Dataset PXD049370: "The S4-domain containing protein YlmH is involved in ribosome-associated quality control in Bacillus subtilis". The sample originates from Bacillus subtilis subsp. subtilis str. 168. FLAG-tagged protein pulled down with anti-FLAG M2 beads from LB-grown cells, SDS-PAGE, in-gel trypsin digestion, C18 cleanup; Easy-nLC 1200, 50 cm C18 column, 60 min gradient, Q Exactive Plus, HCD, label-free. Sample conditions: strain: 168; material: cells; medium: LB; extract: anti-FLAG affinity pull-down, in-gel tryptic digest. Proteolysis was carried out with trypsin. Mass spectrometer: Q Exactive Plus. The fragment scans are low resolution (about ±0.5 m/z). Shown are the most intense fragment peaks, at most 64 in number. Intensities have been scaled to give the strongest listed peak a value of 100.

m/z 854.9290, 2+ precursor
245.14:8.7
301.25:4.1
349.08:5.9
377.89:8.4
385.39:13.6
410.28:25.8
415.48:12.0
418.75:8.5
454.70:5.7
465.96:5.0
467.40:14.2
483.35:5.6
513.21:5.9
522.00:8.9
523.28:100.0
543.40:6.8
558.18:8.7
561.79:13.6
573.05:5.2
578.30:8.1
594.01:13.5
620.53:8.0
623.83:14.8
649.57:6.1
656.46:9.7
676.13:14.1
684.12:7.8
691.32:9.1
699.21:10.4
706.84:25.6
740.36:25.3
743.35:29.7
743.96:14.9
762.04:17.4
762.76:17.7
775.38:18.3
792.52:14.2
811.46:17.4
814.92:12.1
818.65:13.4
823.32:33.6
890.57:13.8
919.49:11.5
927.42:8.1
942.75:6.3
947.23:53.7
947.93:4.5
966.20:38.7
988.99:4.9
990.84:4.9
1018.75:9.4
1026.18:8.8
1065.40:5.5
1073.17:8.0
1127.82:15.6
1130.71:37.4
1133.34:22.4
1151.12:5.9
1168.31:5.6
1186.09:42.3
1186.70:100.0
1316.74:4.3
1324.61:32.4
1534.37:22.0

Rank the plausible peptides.
(pyro)-QAINIPAAGM(ox)PGGM(ox)PIR
Probability correct: 0.95

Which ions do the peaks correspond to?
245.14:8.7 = ?
301.25:4.1 = ?
349.08:5.9 = ?
377.89:8.4 = ?
385.39:13.6 = y3
410.28:25.8 = b4
415.48:12.0 = ?
418.75:8.5 = ?
454.70:5.7 = ?
465.96:5.0 = ?
467.40:14.2 = ?
483.35:5.6 = ?
513.21:5.9 = ?
522.00:8.9 = ?
523.28:100.0 = b5
543.40:6.8 = ?
558.18:8.7 = ?
561.79:13.6 = ?
573.05:5.2 = ?
578.30:8.1 = ?
594.01:13.5 = y12^2
620.53:8.0 = b6
623.83:14.8 = ?
649.57:6.1 = ?
656.46:9.7 = ?
676.13:14.1 = ?
684.12:7.8 = ?
691.32:9.1 = b7
699.21:10.4 = ?
706.84:25.6 = ?
740.36:25.3 = ?
743.35:29.7 = y7
743.96:14.9 = ?
762.04:17.4 = ?
762.76:17.7 = ?
775.38:18.3 = ?
792.52:14.2 = ?
811.46:17.4 = ?
814.92:12.1 = ?
818.65:13.4 = ?
823.32:33.6 = ?
890.57:13.8 = y8
919.49:11.5 = ?
927.42:8.1 = ?
942.75:6.3 = ?
947.23:53.7 = y9
947.93:4.5 = ?
966.20:38.7 = b10
988.99:4.9 = ?
990.84:4.9 = ?
1018.75:9.4 = ?
1026.18:8.8 = ?
1065.40:5.5 = ?
1073.17:8.0 = ?
1127.82:15.6 = ?
1130.71:37.4 = ?
1133.34:22.4 = ?
1151.12:5.9 = ?
1168.31:5.6 = ?
1186.09:42.3 = ?
1186.70:100.0 = y12
1316.74:4.3 = ?
1324.61:32.4 = b14
1534.37:22.0 = ?

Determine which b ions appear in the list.
b4, b5, b6, b7, b10 and b14.

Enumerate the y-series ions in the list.
y3, y7, y8, y9 and y12.

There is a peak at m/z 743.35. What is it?
m/z 743.35 represents y7, namely the last 7 residues (PGGMPIR), charge 1+.